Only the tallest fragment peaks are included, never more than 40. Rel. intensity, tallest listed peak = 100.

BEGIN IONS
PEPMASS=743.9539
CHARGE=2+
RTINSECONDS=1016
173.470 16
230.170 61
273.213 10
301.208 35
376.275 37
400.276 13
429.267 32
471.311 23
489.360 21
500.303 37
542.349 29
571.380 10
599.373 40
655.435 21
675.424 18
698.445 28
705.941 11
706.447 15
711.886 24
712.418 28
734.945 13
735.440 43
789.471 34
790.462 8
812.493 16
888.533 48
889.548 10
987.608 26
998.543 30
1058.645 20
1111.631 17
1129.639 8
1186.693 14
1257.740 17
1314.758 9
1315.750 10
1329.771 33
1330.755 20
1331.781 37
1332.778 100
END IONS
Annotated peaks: 230.170 = whole tag, 273.213 = a1, 301.208 = b1, 376.275 = y1, 429.267 = b2, 489.360 = y2, 500.303 = b3, 571.380 = a4, 599.373 = b4, 675.424 = y4, 698.445 = b5, 734.945 = prec-H2O++, 735.440 = prec-NH3++, 789.471 = y5, 812.493 = b6, 888.533 = y6, 987.608 = y7, 998.543 = b8, 1058.645 = y8, 1111.631 = b9, 1186.693 = y9
Suggested sequence: (+229.16)-AQAVVNGEIK(+229.16) (almost certain)
PTMs: a TMT 6/10/11-plex tag on the N-terminus and a TMT 6/10/11-plex tag on K10
Error: +0.8 ppm
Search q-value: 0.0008
Protein: Peroxiredoxin (CHLRE_02g114600v5, A8I2V3)
Location: 14-23
Taxon: Chlamydomonas reinhardtii
Neutral mass: 1485.893 Da
Stretches of unproven order: G7-E8

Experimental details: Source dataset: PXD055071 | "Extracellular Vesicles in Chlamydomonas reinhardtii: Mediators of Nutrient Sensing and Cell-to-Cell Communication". Biological source: Chlamydomonas reinhardtii. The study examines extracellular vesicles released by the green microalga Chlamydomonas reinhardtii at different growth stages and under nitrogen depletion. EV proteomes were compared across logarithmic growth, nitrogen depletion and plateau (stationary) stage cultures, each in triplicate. Cells grown in TAP or nitrogen-free TAP under continuous light at 25 °C; extracellular vesicles isolated from culture medium and proteins analysed by LC-MS/MS on an Orbitrap Fusion. Protein digestion was performed with trypsin. Instrument: Orbitrap Fusion, HCD.